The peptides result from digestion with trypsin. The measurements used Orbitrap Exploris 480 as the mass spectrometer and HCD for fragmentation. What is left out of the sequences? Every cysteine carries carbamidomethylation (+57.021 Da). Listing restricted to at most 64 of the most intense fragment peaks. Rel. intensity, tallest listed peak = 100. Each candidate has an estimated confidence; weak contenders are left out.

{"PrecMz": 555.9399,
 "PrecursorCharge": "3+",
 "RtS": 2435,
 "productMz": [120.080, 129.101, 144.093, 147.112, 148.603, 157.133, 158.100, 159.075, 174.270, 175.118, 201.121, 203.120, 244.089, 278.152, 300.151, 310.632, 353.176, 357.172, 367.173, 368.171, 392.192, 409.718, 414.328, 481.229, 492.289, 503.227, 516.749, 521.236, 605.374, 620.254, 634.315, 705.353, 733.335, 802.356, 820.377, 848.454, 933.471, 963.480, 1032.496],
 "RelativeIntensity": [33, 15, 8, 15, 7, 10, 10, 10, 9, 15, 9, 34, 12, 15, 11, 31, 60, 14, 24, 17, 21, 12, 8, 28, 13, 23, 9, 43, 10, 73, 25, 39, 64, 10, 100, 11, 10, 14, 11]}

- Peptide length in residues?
  Residues: 14.

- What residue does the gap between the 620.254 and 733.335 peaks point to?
  They sit 113.081 apart, and that matches leucine or isoleucine (L/I) (residue mass 113.084).

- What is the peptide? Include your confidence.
  MVHHDIIDAIENMK
Confidence: high, 99%

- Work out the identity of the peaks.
  - 129.10: y_1-H2O+
- 147.11: y_1+
- 203.12: a_2+
- 244.09: internal EN
- 278.15: y_2+
- 300.15: internal IDA
- 310.63: b_5++
- 353.18: y_6++
- 357.17: internal IEN
- 367.17: b_6++
- 368.17: b_3+
- 392.19: y_3+
- 481.23: b_8++
- 503.23: y_4-H2O+
- 516.75: b_9++
- 521.24: y_4+
- 620.25: b_5+
- 634.32: y_5+
- 705.35: y_6+
- 733.34: b_6+
- 802.36: y_7-H2O+
- 820.38: y_7+
- 933.47: y_8+
- 1032.50: b_9+

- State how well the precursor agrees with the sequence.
  The theoretical value, m/z 555.9411, yields a relative error of -2.1 ppm.

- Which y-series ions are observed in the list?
  y1, y2, y3, y4, y5, y6, y7 and y8.

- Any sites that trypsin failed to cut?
  It has none.

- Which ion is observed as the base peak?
  The identity of the m/z 820.377 peak is y_7+: the last 7 residues (DAIENMK), charge 1+.